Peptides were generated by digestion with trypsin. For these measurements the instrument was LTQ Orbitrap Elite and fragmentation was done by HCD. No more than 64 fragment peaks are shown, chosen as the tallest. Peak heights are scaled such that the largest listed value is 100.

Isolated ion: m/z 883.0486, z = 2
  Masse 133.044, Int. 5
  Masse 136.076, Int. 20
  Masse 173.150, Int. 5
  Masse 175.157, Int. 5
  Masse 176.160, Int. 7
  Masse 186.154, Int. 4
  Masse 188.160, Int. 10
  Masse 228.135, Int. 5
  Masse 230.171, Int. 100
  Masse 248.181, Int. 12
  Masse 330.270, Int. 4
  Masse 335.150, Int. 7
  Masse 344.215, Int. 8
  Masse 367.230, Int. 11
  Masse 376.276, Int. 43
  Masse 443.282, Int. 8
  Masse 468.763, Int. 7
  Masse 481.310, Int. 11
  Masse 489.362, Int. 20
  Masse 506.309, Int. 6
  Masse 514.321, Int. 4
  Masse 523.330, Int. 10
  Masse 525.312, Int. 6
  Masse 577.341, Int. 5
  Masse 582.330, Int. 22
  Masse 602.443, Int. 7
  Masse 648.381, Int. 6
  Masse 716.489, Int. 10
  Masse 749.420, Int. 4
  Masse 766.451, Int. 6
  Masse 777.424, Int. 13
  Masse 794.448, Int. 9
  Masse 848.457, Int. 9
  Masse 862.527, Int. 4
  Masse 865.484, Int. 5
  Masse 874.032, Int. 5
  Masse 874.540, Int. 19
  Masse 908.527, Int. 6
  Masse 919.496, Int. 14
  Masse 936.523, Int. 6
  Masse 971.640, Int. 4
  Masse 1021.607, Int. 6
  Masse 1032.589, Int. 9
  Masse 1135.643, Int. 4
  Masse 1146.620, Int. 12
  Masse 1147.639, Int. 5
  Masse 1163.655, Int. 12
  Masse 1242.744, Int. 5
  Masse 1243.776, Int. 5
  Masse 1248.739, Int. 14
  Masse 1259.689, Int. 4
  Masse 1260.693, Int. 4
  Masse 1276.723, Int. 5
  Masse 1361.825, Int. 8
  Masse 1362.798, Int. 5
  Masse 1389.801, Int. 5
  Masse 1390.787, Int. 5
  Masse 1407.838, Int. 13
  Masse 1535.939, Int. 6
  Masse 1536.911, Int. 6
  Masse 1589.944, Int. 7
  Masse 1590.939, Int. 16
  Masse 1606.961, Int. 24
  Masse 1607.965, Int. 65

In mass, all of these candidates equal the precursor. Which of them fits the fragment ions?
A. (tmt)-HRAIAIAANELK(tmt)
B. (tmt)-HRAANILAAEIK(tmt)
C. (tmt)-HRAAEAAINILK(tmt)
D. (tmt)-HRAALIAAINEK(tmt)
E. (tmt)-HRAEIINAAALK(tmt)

Candidate C, (tmt)-HRAAEAAINILK(tmt).

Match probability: 99%
Assigned peaks:
228.135 internal IN
230.171 tag ion
367.230 b1
376.276 y1
468.763 b7²⁺
489.362 y2
506.309 b2-NH3
523.330 b2
525.312 b8²⁺
577.341 b3-NH3
582.330 b9²⁺
602.443 y3
648.381 b4-NH3
716.489 y4
766.451 a5
777.424 b5-NH3
794.448 b5
848.457 b6-NH3
865.484 b6
874.032 precursor-H2O²⁺
874.540 precursor-NH3²⁺
908.527 a7
919.496 b7-NH3
936.523 b7
971.640 y7
1032.589 b8-NH3
1146.620 b9-NH3
1163.655 b9
1242.744 y10
1248.739 a10
1259.689 b10-NH3
1260.693 b10-NH3 13C
1276.723 b10
1361.825 a11
1389.801 b11